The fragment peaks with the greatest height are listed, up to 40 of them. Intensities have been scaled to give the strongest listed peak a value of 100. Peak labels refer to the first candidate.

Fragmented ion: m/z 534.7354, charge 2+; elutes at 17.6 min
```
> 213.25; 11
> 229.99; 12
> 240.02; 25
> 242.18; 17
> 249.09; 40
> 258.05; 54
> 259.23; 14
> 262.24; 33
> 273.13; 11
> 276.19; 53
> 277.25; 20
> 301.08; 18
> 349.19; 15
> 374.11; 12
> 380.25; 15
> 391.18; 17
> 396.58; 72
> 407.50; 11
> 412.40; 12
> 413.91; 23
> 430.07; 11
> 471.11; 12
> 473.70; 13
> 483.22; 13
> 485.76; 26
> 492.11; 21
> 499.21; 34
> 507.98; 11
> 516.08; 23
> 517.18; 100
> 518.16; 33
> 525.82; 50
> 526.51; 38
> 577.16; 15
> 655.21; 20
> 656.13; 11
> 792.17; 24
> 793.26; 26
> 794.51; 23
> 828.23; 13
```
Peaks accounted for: y2 (276.19), y3 (391.18), y4 (492.11), y5 (655.21), y6 (792.17), y6++ (396.58), b3 (413.91), b4 (577.16), b6 (793.26), y3-NH3 (374.11), a2 (249.09), precursor-H2O++ (525.82), precursor-NH3++ (526.51), y5 M+1 (656.13)
Best candidate: FEHYTDEK
ID confidence: almost certain, 99%
Calculated mass: 1067.4560 Da
Precursor error: +0.2 ppm
Intensity explained: 42%
Cleavages seen: 5 of 7
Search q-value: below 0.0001
Protein: Oxygen-independent coproporphyrinogen-III oxidase-like protein HemZ (hemZ, Q796V8)
Protein positions: 479-486

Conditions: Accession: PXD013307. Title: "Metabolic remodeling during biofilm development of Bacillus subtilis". This sample is of Bacillus subtilis subsp. subtilis NCIB 3610 = ATCC 6051 = DSM 10 origin. Conditions of this sample: strain: NCIB 3610; material: pellicle biofilm cells; time: 28 h. The proteins were cleaved with trypsin. Fragmentation technique: HCD. Fragment tolerance: 0.5 m/z.